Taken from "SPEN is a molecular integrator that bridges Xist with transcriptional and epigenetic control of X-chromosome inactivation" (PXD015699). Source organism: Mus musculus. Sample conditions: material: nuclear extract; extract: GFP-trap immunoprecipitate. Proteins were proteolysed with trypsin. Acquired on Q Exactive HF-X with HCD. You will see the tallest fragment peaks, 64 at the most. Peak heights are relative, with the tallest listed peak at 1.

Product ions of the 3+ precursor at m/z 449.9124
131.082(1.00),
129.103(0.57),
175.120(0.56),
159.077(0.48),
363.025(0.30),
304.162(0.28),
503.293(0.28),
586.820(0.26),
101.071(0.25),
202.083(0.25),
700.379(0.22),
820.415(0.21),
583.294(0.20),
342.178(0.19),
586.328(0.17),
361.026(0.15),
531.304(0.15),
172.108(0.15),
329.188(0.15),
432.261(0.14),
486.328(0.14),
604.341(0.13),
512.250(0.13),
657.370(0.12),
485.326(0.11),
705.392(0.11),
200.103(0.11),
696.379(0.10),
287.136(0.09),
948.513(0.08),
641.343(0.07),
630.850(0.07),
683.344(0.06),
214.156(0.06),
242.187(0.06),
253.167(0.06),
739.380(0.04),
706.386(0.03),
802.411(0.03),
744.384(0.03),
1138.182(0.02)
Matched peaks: 432.261 is y3 +ERK, 503.293 is y4 +A, 604.341 is y5 +T, 705.392 is y6 +T, 820.415 is y7 +D, 948.513 is y8 +K, 531.304 is y9²⁺ +L, 630.850 is y11²⁺ +AQ, 159.077 is b2 +SA, 287.136 is b3 +Q, 744.384 is b7, 129.103 is y1-H2O, 586.328 is y5-H2O, 802.411 is y7-H2O, 586.820 is y10-NH3²⁺, 131.082 is a2, 172.108 is int AQ-CO, 200.103 is int AQ, 242.187 is int LK, 101.071 is imm Q
Top hit: SAQLKDTTAERK
How sure: 99%
Calculated mass: 1346.7154 Da
Explained intensity: 57%
Backbone bonds with an ion: 9 of 11
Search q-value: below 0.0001
Protein: Cytoskeleton-associated protein 2 (Ckap2, Q3V1H1)
Location: 346-357
Organism: Mus musculus